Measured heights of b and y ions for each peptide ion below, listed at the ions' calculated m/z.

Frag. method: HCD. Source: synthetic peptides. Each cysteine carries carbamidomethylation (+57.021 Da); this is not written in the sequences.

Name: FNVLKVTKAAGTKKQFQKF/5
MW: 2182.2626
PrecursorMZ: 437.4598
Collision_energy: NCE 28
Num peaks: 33
166.09 95 y1
262.12 88 b2
294.18 28 y2
301.69 2 b5 2+
358.22 3 b10 3+
361.19 33 b3
394.89 13 y10 3+
413.23 12 y6 2+
418.57 20 y11 3+
422.24 9 y3
461.27 17 y12 3+
474.27 10 b4
477.28 18 y7 2+
494.95 34 y13 3+
527.81 9 y8 2+
527.98 62 y14 3+
556.32 49 y9 2+
565.34 16 b11 2+
569.31 10 y4
570.67 78 y15 3+
588.02 5 b16 3+
591.84 62 y10 2+
602.37 9 b5
608.37 100 y16 3+
627.35 73 y11 2+
630.70 13 b17 3+
641.39 15 y17 3+
691.40 17 y12 2+
697.37 7 y5
741.92 24 y13 2+
791.46 24 y14 2+
825.46 7 y6
855.51 6 y15 2+

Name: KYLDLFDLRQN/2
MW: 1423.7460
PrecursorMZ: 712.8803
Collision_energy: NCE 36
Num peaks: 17
133.06 2 y1
261.12 11 y2
292.17 12 b2
405.25 12 b3
417.22 8 y3
520.28 8 b4
530.30 100 y4
633.36 4 b5
645.33 19 y5
780.43 1 b6
792.40 27 y6
895.46 4 b7
905.48 50 y7
1008.54 1 b8
1020.51 50 y8
1133.59 59 y9
1296.66 36 y10

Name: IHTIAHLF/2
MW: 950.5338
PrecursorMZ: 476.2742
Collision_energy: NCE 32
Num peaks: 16
166.09 12 y1
251.15 100 b2
279.17 26 y2
337.19 59 b6 2+
352.20 14 b3
393.73 8 b7 2+
416.23 24 y3
419.73 45 y7 2+
465.28 3 b4
487.27 15 y4
536.32 62 b5
600.35 7 y5
673.38 25 b6
701.40 39 y6
786.46 1 b7
838.46 5 y7

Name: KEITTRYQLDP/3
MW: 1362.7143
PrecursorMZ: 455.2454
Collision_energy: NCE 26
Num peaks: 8
116.07 100 y1
231.10 14 y2
258.14 4 b2
371.23 8 b3
446.73 37 y7 2+
510.78 39 b8 2+
567.32 14 b9 2+
624.83 94 b10 2+

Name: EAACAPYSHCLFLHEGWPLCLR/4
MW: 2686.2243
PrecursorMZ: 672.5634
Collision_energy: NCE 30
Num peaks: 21
175.12 18 y1
201.09 18 b2
329.69 14 y5 2+
448.23 12 y3
584.29 19 y9 2+
613.30 5 y14 3+
642.32 6 y15 3+
658.37 93 y5
729.02 100 y17 3+
752.70 48 y18 3+
806.04 7 y19 3+
844.45 18 y6
850.92 12 y13 2+
901.47 59 y7
919.45 18 y14 2+
962.97 25 y15 2+
1030.51 47 y8
1044.50 13 y16 2+
1093.03 17 y17 2+
1128.55 6 y18 2+
1167.57 15 y9

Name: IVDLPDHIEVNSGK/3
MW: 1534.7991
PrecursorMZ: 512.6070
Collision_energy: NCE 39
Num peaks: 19
147.11 38 y1
204.13 53 y2
213.16 37 b2
291.17 64 y3
328.19 22 b3
405.21 44 y4
442.24 78 y8 2+
499.75 29 y9 2+
504.28 43 y5
548.28 100 y10 2+
604.82 20 y11 2+
633.32 95 y6
662.33 8 y12 2+
711.86 9 y13 2+
746.40 78 y7
790.41 2 b7
883.46 38 y8
998.49 26 y9
1095.54 38 y10

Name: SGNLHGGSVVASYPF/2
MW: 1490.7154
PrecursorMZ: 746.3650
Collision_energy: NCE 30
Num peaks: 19
166.09 1 y1
259.10 1 b3
263.14 100 y2
405.20 1 b9 2+
426.20 5 y3
454.73 2 b10 2+
490.25 1 b11 2+
509.25 4 b5
513.23 1 y4
533.77 1 b12 2+
566.27 2 b6
623.29 2 b7
710.32 3 b8
782.41 1 y7
809.39 7 b9
908.46 8 b10
979.50 7 b11
1066.53 6 b12
1229.59 8 b13

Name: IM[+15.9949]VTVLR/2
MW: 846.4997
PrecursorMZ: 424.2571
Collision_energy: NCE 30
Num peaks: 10
175.12 13 y1
261.13 21 b2
288.20 4 y2
360.20 3 b3
367.72 3 y6 2+
387.27 6 y3
461.24 1 b4
488.32 42 y4
587.39 100 y5
734.42 30 y6

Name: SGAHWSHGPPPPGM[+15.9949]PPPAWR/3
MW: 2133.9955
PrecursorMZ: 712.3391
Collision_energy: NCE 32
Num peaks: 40
145.06 1 b2
175.12 5 y1
265.15 1 y4 2+
313.67 12 y5 2+
353.16 12 b4
361.20 1 y2
362.20 26 y6 2+
382.17 3 b7 2+
410.68 44 b8 2+
432.24 1 y3
435.72 3 y7 2+
459.20 100 b9 2+
507.73 79 b10 2+
512.76 4 y9 2+
529.29 24 y4
539.24 9 b5
556.26 24 b11 2+
561.28 37 y10 2+
604.78 3 b12 2+
609.81 26 y11 2+
626.34 28 y5
633.29 22 b13 2+
658.33 13 y12 2+
686.85 2 y13 2+
706.81 18 b14 2+
723.39 87 y6
755.37 6 y14 2+
763.33 9 b7
820.35 42 b8
870.43 5 y7
891.93 4 y16 2+
917.40 12 b9
927.45 14 y8
1014.45 8 b10
1024.49 39 y19 2+
1024.50 39 y9
1121.56 22 y10
1218.61 8 y11
1265.58 2 b13
1412.62 4 b14

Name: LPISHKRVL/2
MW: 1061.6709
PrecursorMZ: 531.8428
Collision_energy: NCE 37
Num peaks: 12
132.10 4 y1
211.14 36 b2
326.72 14 y5 2+
370.23 29 y6 2+
387.27 8 y3
426.77 10 y7 2+
475.30 68 y8 2+
515.37 21 y4
652.43 28 y5
739.46 100 y6
852.54 54 y7
949.59 25 y8

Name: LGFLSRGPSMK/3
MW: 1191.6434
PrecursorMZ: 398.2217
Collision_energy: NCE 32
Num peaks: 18
147.11 82 y1
171.11 19 b2
278.15 20 y2
318.18 9 b3
338.18 2 y6 2+
365.19 5 y3
381.70 18 y7 2+
438.24 46 y8 2+
462.24 5 y4
511.78 33 y9 2+
518.30 4 b5
519.26 12 y5
540.29 100 y10 2+
674.40 10 b6
675.36 7 y6
731.42 1 b7
762.39 62 y7
875.48 44 y8

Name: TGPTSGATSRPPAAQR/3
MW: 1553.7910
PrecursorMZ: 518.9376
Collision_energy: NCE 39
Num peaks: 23
159.08 6 b2
175.12 15 y1
256.13 5 b3
271.66 1 y5 2+
303.18 1 y2
320.18 5 y6 2+
374.21 1 y3
398.23 1 y7 2+
441.75 4 y8 2+
444.21 1 b5
445.25 1 y4
492.27 11 y9 2+
507.25 1 b11 2+
527.79 12 y10 2+
542.30 5 y5
556.30 47 y11 2+
599.82 100 y12 2+
639.36 35 y6
650.34 94 y13 2+
690.85 1 b15 2+
698.87 22 y14 2+
727.38 11 y15 2+
1181.59 1 b13